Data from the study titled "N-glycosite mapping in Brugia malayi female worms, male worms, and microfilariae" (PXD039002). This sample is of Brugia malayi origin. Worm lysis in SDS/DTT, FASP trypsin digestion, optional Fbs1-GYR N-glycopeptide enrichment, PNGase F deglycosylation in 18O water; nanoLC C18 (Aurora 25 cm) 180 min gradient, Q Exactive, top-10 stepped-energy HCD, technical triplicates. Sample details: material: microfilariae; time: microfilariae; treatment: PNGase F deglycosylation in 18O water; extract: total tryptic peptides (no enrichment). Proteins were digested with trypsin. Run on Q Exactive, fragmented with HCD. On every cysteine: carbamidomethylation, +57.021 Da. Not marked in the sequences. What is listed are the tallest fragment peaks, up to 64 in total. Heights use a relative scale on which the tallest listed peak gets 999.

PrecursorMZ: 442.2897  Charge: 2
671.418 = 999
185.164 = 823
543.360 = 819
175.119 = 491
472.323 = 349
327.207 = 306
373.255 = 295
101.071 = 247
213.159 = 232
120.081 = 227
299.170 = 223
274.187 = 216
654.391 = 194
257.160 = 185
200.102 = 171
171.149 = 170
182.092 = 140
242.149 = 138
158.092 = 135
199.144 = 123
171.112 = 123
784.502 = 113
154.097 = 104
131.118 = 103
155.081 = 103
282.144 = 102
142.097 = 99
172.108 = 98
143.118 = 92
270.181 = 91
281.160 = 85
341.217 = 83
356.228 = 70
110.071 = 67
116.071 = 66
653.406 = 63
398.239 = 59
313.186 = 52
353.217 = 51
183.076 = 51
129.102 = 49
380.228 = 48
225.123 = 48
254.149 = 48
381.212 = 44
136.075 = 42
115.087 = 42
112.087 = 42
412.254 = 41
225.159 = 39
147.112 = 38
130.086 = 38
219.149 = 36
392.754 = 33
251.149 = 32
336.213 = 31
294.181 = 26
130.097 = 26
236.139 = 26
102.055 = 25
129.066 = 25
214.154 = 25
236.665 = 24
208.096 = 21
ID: VLQAVVVR
Assignment confidence: very high, 99%
Modifications: none
Molecular formula: C40H74N12O10
Monoisotopic mass: 882.5651 Da
Share of listed intensity explained: 75%
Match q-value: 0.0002
Measured neutral mass: 882.565 Da
Residues whose order the peaks leave open: none
Peak labels:
Q immonium 101.071
R-17 immonium 112.087
internal-AV-28 143.118
y1-17 158.092
internal-AV 171.112
internal-VV-28 171.149
internal-QA-28 172.108
y1 175.119
a2 185.164
internal-VV 199.144
internal-QA 200.102
b2 213.159
internal-LQ-28 214.154
y4(2+) 236.665
internal-LQ 242.149
y2-17 257.160
internal-AVV 270.181
y2 274.187
internal-QAV 299.170
internal-LQA 313.186
y6(2+) 336.213
b3 341.217
y3-17 356.228
y3 373.255
y7(2+) 392.754
internal-QAVV 398.239
b4 412.254
y4 472.323
y5 543.360
y6-17 654.391
y6 671.418
y7 784.502